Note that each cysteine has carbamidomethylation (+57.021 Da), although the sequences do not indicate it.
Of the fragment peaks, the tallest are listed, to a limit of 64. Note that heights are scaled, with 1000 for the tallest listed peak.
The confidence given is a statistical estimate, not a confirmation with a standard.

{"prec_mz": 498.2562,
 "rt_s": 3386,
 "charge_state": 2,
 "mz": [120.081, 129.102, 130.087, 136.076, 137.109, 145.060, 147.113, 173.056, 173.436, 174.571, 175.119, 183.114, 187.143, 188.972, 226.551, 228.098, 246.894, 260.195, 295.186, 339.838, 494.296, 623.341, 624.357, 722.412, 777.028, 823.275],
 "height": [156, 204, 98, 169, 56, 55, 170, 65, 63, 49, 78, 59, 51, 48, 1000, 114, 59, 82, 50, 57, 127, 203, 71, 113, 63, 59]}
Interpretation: DGTVESFLK (confidence 99%)
Precursor mass error: +0.7 ppm; Explained intensity: 38%; Cleavages seen: 6 of 8; Protein match: Piwi domain-containing protein (FOMPIDRAFT_1111804, S8EIZ4); Position in protein: 313-321; Stretches of unproven order: D1-G2, S6-F7
Assignments:
- y1, 147.113
- y2, 260.195
- y4, 494.296
- y5, 623.341
- y6, 722.412
- b2, 173.056
- y1-H2O, 129.102
- y1-NH3, 130.087
- a2, 145.060
- immonium F, 120.081

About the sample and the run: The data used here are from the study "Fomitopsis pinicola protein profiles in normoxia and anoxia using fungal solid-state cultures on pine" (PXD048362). The sample analysed here came from Fomitopsis pinicola. Digestion protease: trypsin. The instrument used was Orbitrap Exploris 480.